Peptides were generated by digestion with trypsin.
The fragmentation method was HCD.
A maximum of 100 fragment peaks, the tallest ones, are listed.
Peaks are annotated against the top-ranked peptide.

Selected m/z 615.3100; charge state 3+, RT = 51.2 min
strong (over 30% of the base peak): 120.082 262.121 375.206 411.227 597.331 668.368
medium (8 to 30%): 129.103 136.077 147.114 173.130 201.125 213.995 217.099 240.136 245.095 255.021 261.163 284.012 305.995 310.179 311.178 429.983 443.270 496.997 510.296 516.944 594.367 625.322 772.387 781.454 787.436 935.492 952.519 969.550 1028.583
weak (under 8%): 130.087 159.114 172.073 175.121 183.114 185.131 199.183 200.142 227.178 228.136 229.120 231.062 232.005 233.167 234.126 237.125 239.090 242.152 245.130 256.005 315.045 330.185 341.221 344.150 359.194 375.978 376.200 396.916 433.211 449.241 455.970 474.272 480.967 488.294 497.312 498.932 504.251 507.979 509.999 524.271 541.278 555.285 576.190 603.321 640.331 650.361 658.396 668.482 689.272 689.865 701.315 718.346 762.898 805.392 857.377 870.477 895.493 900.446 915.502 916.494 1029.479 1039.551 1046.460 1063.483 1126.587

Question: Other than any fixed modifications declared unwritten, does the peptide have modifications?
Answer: No.

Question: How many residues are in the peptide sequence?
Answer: It has 17 residues.

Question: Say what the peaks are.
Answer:
147.114,y1+ +K
310.179,y2+ +Y
411.227,y3+ +T
510.296,y4+ +V
597.331,y5+ +S
668.368,y6+ +A
781.454,y7+ +L
895.493,y8+ +N
952.519,y9+ +G
1039.551,y10+ +S
1126.587,y11+ +S
262.121,b2+ +FN
375.206,b3+ +L
488.294,b4+ +I
603.321,b5+ +D
718.346,b6+ +D
1063.483,b10+
129.103,y1-H2O+
130.087,y1-NH3+
650.361,y6-H2O+
935.492,y9-NH3+
555.285,y11-NH3++
245.095,b2-NH3+
701.315,b6-NH3+
1046.460,b10-NH3+
234.126,a2+
172.073,internal-GN
173.130,internal-VT-CO
183.114,internal-VT-H2O
185.131,internal-LA
199.183,internal-LI-CO
200.142,internal-NL-CO
201.125,internal-VT
227.178,internal-LI
228.136,internal-NL
229.120,internal-ID
231.062,internal-DD
341.221,internal-NLI
344.150,internal-IDD
359.194,internal-ASVT
120.082,F immonium
136.077,Y immonium

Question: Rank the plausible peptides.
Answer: FNLIDDSSGNLASVTYK
Conf.: 99%

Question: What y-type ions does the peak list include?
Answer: y1, y2, y3, y4, y5, y6, y7, y8, y9, y10 and y11.